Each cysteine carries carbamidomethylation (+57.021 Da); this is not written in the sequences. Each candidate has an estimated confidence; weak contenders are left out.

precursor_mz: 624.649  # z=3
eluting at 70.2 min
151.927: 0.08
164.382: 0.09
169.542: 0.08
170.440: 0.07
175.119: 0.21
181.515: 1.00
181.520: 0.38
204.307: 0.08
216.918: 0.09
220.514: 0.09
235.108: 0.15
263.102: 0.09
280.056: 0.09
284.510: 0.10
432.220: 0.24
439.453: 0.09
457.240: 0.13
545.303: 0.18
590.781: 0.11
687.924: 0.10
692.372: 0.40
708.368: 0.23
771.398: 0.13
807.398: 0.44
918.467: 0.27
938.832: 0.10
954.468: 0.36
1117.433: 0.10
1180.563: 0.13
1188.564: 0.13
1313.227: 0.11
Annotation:
y1	175.119
y3	432.220
y4	545.303
y5	692.372
y6	807.398
y7	954.468
y9	1188.564
b4	457.240
b7	771.398
b8	918.467
b10	1180.563
b10++	590.781
int SF	235.108
int FD	263.102
Proposed peptide: VKDNVQSFFDFLQER
Reliability: very strong, 99%
Other possibilities: none
Calculated monoisotopic mass: 1870.9214 Da
Backbone bonds with an ion: 9 of 14
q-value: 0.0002
Organism: Chlamydomonas reinhardtii
Neutral mass: 1870.925 Da

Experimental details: Species: Chlamydomonas reinhardtii. Experimental condition: strain: CC-4422 (dhc1b-3, mt+); genotype: dhc1b-3 temperature-sensitive dynein-2 heavy chain mutant; material: cilia; treatment: 34 °C for 10 hours, in situ DSSO cross-linking; medium: Tris-acetate-phosphate (TAP); extract: DSSO cross-linked peptides, size exclusion chromatography fraction; fraction: SEC C4. For digestion, trypsin was used. The peptides were measured on Orbitrap Eclipse.